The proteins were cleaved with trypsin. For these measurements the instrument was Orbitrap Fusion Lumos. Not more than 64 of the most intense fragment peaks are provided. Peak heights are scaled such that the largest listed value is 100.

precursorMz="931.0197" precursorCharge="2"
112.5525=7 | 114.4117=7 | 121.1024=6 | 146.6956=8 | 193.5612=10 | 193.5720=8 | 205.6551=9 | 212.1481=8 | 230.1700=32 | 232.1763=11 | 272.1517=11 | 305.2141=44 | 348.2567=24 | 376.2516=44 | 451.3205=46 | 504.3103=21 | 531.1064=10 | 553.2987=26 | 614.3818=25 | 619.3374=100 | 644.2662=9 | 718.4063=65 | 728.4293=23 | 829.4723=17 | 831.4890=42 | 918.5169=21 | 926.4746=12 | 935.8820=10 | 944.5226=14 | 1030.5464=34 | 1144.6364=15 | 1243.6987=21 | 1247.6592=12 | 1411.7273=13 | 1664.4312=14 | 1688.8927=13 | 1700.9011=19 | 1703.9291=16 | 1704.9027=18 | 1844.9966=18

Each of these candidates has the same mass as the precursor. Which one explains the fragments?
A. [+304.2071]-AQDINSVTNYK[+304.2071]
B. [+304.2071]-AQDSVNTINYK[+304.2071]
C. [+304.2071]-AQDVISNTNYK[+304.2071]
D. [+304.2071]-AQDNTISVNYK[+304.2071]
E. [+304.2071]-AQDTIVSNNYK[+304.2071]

C

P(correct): 99%
Fragment ions: 305.21 cleaved tag, 348.26 a1, 376.25 b1, 451.32 y1, 504.31 b2, 614.38 y2, 619.34 b3, 718.41 b4, 728.43 y3, 829.47 y4, 831.49 b5, 918.52 b6, 1030.55 y6, 1247.66 b9